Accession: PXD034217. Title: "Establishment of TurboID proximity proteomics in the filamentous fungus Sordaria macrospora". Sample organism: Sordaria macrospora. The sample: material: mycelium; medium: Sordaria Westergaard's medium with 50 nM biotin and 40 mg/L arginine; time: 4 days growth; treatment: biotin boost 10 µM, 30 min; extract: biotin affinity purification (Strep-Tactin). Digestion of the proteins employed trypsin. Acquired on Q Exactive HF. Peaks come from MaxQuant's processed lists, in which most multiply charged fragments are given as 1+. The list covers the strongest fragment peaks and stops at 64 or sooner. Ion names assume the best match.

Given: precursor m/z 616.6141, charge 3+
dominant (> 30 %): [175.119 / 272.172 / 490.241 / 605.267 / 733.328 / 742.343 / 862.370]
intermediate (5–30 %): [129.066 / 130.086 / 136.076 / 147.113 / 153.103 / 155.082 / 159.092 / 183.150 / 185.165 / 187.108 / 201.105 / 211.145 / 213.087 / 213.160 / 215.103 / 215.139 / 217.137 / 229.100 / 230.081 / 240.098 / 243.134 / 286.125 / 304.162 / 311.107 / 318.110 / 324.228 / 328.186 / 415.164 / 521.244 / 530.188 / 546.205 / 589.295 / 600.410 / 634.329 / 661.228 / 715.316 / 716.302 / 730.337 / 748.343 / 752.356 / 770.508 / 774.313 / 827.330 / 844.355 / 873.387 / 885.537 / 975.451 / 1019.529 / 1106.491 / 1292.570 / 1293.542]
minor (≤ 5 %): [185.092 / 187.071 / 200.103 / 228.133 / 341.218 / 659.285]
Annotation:
| m/z | ion |
|---|---|
| 159.092 | imm. W |
| 175.119 | y1 |
| 185.092 | DP-CO internal |
| 185.165 | a2 |
| 187.071 | GE internal |
| 187.108 | VD-CO internal |
| 201.105 | PM-CO internal |
| 213.087 | DP internal |
| 213.160 | b2 |
| 215.103 | VD internal |
| 215.139 | LE-CO internal |
| 229.100 | PM internal |
| 243.134 | LE internal |
| 286.125 | PMG internal |
| 304.162 | y2 |
| 318.110 | MGE internal |
| 328.186 | b3 |
| 415.164 | PMGE internal |
| 490.241 | y3 |
| 546.205 | PMGEM internal |
| 605.267 | y4 |
| 659.285 | PMGEML internal |
| 715.316 | y5-H2O |
| 716.302 | y5-NH3 |
| 733.328 | y5 |
| 742.343 | b7 |
| 844.355 | y6-H2O |
| 862.370 | y6 |
| 873.387 | b8 |
| 975.451 | y7 |
| 1106.491 | y8 |
| 1292.570 | y10 |
Possible sequences:
* IVDPMGEMLEQDWER, probability 99%
Modified residues: none
Calculated mass: 1846.8230 Da
Bonds covered: 11 of 14
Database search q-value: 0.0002
From protein: Phosphoacetylglucosamine mutase (SMACR_05188, A0A8S8ZSI7)
Location: 81-95
Taxon: Sordaria macrospora
Order not shown by the fragments: I1-V2, P4-M5, G6-E7